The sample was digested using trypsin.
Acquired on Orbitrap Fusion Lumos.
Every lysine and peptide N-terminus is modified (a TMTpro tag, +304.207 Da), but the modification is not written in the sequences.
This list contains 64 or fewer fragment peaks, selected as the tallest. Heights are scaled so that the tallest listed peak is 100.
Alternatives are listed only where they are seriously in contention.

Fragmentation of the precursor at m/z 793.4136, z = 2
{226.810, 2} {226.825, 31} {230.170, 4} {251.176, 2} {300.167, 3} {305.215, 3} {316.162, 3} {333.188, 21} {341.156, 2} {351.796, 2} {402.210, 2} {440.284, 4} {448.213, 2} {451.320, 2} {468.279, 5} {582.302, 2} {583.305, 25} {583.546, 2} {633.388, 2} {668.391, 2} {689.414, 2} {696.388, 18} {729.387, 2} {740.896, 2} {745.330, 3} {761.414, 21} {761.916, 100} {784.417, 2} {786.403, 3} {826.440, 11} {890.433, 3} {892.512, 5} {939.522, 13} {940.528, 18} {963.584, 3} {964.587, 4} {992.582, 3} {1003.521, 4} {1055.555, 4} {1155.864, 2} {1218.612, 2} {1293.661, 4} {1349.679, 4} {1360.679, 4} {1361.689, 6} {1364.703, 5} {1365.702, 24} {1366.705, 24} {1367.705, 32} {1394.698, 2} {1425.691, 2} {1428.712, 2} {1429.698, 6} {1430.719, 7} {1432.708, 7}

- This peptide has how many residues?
  11 residues.

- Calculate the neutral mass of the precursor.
  1584.813 Da = 2 × (m/z − 1.00728).

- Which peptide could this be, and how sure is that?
  1) YDIPVVM[+15.9949]DSAR (confidence 0.99)

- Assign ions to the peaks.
  305.215 -> whole tag; 316.162 -> y3-NH3; 333.188 -> y3; 440.284 -> a1; 448.213 -> y4; 468.279 -> b1; 583.305 -> b2; 668.391 -> a3; 696.388 -> b3; 729.387 -> y7-CH4SO; 761.414 -> precursor-CH4SO 2+; 784.417 -> precursor-H2O 2+; 826.440 -> y8-CH4SO; 890.433 -> y8; 892.512 -> b5; 939.522 -> y9-CH4SO; 1003.521 -> y9

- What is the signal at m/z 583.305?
  The peak at m/z 583.305 is b2: the first 2 residues (YD), charge 1+.

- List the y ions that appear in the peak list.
  y3, y4, y8 and y9.

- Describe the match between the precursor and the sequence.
  Calculated m/z: 793.4144; error: -1.0 ppm.

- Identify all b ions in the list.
  b1, b2, b3 and b5.